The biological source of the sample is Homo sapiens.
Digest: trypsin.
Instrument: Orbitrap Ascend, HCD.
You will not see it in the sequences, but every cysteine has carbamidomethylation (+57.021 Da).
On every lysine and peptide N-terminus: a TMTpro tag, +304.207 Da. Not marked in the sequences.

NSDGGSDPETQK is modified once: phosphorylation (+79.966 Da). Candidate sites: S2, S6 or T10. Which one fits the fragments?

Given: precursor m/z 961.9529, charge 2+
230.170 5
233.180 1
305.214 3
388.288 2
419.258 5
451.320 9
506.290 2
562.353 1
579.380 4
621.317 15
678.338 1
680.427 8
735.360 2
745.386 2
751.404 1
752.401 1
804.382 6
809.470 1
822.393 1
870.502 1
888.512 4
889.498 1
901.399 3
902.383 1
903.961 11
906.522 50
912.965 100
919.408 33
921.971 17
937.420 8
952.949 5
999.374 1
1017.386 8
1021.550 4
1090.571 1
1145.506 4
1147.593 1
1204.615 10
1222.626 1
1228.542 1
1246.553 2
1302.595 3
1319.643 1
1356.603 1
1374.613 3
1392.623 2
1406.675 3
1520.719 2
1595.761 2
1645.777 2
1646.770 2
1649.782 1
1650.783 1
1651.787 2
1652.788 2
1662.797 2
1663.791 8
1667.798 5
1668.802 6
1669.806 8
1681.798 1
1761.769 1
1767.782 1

The site is S6: NSDGGS[Phospho]DPETQK. There is a fit between b3 at 621.317, b5 at 735.360 and y9 at 1302.595 and S6, and none between b3 at 621.317, b5 at 735.360 and y9 at 1302.595 and S2. The signal assigned to y3 at 680.427, y5 at 906.522 and b7 at 1017.386 is compatible with S6 and not with T10.

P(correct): 99%
Fragment assignments:
305.214 → cleaved tag
419.258 → b1
451.320 → y1
506.290 → b2
562.353 → y2-NH3
579.380 → y2
621.317 → b3
678.338 → b4
680.427 → y3
735.360 → b5
804.382 → b6-H3PO4
809.470 → y4
888.512 → y5-H2O
889.498 → y5-NH3
906.522 → y5
912.965 → parent-H3PO4^2
919.408 → b7-H3PO4
952.949 → parent-H2O^2
999.374 → b7-H2O
1017.386 → b7
1021.550 → y6
1090.571 → y7-H3PO4
1145.506 → b9-H3PO4
1147.593 → y8-H3PO4
1204.615 → y9-H3PO4
1228.542 → y8-NH3
1246.553 → b10-H3PO4
1302.595 → y9
1319.643 → y10-H3PO4
1374.613 → b11-H3PO4
1406.675 → y11-H3PO4